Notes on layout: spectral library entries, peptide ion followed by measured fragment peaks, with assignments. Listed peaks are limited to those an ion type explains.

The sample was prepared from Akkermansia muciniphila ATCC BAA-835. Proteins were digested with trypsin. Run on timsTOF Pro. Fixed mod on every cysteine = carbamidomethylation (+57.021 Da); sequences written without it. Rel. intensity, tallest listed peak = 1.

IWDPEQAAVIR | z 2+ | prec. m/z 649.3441
'272.17' '0.07' = a2
'300.17' '0.13' = b2
'415.19' '0.39' = b3
'442.25' '0.27' = y8^2+
'458.30' '0.05' = y4
'529.34' '0.11' = y5
'657.41' '0.15' = y6
'786.45' '0.13' = y7
'883.50' '1.00' = y8
'911.43' '0.06' = b8
'998.52' '0.54' = y9
'1184.60' '0.25' = y10
Assignment confidence: 99%

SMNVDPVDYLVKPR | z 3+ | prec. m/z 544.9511
'219.08' '0.04' = b2
'329.15' '0.12' = internal NVD
'333.12' '0.14' = b3
'388.24' '0.03' = y6^2+
'400.26' '0.13' = y3
'427.18' '0.04' = internal DPVD
'482.30' '0.05' = y4-NH3
'495.30' '0.03' = y8^2+
'499.33' '0.23' = y4
'530.19' '0.09' = b5-NH3
'592.32' '0.03' = y10-H2O^2+
'592.82' '0.06' = y10-NH3^2+
'612.42' '0.20' = y5
'687.37' '0.04' = internal PVDYLV
'699.37' '0.10' = y12-NH3^2+
'775.48' '0.21' = y6
'890.51' '0.32' = y7
'989.57' '0.07' = y8
'1086.63' '1.00' = y9
'1201.65' '0.95' = y10
'1300.72' '0.20' = y11
'1414.76' '0.42' = y12
Assignment confidence: 99%

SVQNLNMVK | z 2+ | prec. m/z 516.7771
'377.23' '0.11' = y3
'470.23' '0.10' = internal QNLN
'491.26' '0.18' = y4
'542.30' '0.06' = b5
'604.34' '0.33' = y5
'718.39' '0.51' = y6
'770.36' '0.06' = b7-NH3
'829.42' '0.49' = y7-NH3
'846.45' '1.00' = y7
'928.48' '0.08' = y8-NH3
'945.52' '0.12' = y8
Assignment confidence: 99%